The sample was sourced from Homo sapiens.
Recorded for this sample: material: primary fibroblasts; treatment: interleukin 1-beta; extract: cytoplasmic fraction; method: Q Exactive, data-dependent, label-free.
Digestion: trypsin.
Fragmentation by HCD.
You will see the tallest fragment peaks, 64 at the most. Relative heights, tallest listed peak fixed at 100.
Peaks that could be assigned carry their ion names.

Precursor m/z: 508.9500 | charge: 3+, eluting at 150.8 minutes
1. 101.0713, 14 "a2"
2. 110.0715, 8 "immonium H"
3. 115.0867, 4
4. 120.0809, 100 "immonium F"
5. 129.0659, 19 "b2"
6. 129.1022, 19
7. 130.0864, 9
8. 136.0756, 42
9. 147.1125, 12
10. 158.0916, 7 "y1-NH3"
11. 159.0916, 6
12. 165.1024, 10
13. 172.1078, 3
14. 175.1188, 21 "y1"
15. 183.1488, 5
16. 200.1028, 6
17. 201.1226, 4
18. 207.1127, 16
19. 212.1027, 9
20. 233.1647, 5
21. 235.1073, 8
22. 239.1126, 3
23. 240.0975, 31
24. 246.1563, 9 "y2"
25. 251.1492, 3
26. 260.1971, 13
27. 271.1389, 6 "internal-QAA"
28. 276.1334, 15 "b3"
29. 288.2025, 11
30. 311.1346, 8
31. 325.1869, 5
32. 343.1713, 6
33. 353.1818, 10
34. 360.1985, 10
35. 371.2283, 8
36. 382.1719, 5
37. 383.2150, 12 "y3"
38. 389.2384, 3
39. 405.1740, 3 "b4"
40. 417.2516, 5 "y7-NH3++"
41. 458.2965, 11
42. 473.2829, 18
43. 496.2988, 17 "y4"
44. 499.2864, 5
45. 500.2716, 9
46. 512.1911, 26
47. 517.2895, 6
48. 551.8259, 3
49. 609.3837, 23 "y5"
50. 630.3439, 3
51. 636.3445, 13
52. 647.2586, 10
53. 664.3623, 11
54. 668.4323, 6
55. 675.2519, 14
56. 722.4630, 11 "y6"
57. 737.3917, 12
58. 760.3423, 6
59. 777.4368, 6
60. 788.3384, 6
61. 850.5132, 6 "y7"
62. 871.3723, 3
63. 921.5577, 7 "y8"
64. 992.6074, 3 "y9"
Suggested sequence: GAFQ[+0.9840]QAAQILLHAR (70%) / GAFQQ[+0.9840]AAQILLHAR (20%) / GAFQQAAQILLHAR selected as M+1 (10%)
From protein: Sushi, von Willebrand factor type A, EGF and pentraxin domain-containing protein 1 (SVEP1, Q4LDE5)
Protein positions: 171-184
Measured neutral mass: 1523.828 Da